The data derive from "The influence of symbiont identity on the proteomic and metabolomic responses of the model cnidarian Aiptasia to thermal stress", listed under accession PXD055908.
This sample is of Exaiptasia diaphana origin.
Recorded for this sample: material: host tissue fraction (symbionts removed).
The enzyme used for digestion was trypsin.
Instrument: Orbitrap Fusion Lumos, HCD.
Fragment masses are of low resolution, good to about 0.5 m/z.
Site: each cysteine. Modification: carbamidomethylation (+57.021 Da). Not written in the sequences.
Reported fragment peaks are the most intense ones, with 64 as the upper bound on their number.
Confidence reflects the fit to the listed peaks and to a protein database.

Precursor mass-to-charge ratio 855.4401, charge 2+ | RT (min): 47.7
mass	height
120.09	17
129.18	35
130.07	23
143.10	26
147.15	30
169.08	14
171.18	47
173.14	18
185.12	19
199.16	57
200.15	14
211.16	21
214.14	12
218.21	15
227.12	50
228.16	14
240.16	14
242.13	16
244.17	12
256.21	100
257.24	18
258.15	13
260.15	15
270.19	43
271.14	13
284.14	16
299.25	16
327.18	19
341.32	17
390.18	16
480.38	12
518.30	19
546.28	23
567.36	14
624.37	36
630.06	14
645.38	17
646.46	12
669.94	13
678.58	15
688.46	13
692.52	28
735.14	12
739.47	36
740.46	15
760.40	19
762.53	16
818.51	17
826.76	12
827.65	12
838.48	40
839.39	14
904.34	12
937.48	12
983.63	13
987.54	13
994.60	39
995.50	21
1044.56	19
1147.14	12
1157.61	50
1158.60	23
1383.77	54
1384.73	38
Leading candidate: AALAPEYGVVDGSYVAK
Estimated confidence: 99%
Elemental formula: C78H120N18O25
Calculated mass: 1708.8672 Da
Explained intensity: 47%
Precursor neutral mass: 1708.866 Da
Peak assignments: 147.15 = y1, 218.21 = y2, 480.38 = y4, 567.36 = y5, 624.37 = y6, 739.47 = y7, 838.48 = y8, 937.48 = y9, 994.60 = y10, 1157.61 = y11, 1383.77 = y13, 692.52 = y13++, 143.10 = b2, 256.21 = b3, 327.18 = b4, 129.18 = y1-H2O, 688.46 = a7, 299.25 = a4 or y3-H2O, 740.46 = y7 isotope, 839.39 = y8 isotope, 995.50 = y10 isotope, 1158.60 = y11 isotope, 1384.73 = y13 isotope